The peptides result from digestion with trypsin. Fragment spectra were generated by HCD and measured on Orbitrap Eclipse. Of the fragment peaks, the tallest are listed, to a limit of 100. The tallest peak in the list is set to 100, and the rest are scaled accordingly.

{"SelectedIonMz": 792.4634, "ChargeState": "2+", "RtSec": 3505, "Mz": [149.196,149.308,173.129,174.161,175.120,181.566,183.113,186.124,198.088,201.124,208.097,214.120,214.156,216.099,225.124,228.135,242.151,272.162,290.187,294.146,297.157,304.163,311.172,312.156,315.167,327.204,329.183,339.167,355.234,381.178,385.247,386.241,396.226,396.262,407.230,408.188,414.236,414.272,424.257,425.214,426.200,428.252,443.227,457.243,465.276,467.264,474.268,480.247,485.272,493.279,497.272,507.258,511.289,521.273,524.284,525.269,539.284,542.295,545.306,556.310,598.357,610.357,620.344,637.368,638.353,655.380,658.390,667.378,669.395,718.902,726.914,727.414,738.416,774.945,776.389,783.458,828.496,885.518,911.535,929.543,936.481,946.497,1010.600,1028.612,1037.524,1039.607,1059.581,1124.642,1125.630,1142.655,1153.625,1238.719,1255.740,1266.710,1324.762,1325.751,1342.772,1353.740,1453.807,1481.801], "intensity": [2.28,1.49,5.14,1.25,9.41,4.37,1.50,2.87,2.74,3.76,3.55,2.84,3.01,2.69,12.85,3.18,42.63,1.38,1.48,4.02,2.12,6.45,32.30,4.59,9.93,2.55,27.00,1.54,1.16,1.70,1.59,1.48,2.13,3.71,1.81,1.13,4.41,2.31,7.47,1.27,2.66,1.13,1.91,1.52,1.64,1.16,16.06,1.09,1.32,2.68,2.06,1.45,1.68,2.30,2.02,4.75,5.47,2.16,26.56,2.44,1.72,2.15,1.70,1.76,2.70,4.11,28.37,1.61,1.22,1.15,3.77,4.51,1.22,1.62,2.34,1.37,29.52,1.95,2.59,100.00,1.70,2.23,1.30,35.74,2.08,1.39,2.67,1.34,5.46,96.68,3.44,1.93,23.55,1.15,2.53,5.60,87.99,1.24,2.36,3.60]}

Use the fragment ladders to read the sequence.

With m/z 792.4634 and charge 2+, the precursor has a neutral mass of 1582.912 Da.

From the C-terminus, the y series, with water plus one proton (19.018) as its origin:
y1 175.120: +156.102 = R
y2 304.163: +129.043 = E
y 474.268: +170.105 = possibly A + V, or G + L/I
y 545.306: +71.038 = A
y 658.390: +113.084 = L/I
y 828.496: +170.106 = possibly A + V, or G + L/I
y 929.543: +101.047 = T
y 1028.612: +99.069 = V
y 1142.655: +114.043 = N
y 1255.740: +113.085 = L/I
y 1342.772: +87.032 = S
Subtracting the last y ion from MH+: 241.15 = possibly L/I + Q

b ladder, read from the N-terminal end, beginning with a proton (1.007):
b2 242.151: +241.144 = possibly L/I + Q
b3 329.183: +87.032 = S
b5 556.310: +227.127 = possibly A + R, or L/I + N, or Q + V
b6 655.380: +99.070 = V

Combined: [241.144]SLNVT[170.106]LA[170.105]ER. These steps give only the mass of each gap. Each L may be isoleucine.

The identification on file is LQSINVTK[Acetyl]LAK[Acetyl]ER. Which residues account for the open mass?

Gap 241.144 -> LQ (241.143)
Gap 170.106 -> K[Acetyl] (170.106)
Gap 170.105 -> K[Acetyl] (170.106)
Peptide mass: 1582.904 Da (calculated).

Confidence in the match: fairly high
Fragment assignments:
- 175.120: y1
- 304.163: y2
- 474.268: y3
- 545.306: y4
- 658.390: y5
- 828.496: y6
- 929.543: y7
- 465.276: y7^2
- 1028.612: y8
- 1142.655: y9
- 1255.740: y10
- 1342.772: y11
- 242.151: b2
- 329.183: b3
- 556.310: b5
- 655.380: b6
- 457.243: y3-NH3
- 911.535: y7-H2O
- 1010.600: y8-H2O
- 1124.642: y9-H2O
- 1125.630: y9-NH3
- 1238.719: y10-NH3
- 1324.762: y11-H2O
- 1325.751: y11-NH3
- 1453.807: y12-NH3
- 726.914: y12-H2O^2
- 225.124: b2-NH3
- 311.172: b3-H2O
- 312.156: b3-NH3
- 424.257: b4-H2O
- 539.284: b5-NH3
- 637.368: b6-H2O
- 638.353: b6-NH3
- 738.416: b7-H2O
- 214.156: a2
- 783.458: prec-H2O^2
- 173.129: int(SI-CO)
- 183.113: int(SI-H2O)
- 186.124: int(NV-CO)
- 198.088: int(QS-H2O)
- 201.124: int(SI)
- 214.120: int(NV)
- 216.099: int(QS)
- 228.135: int(IN)
- 272.162: int(TK[Acetyl])
- 297.157: int(SIN-H2O)
- 315.167: int(SIN)
- 327.204: int(INV)
- 355.234: int(K[Acetyl]LA)
- 385.247: int(TK[Acetyl]L)
- 414.236: int(SINV)
- 428.252: int(INVT)
- 443.227: int(QSIN)
- 485.272: int(NVTK[Acetyl])
- 727.414: y12-H2O^2 iso1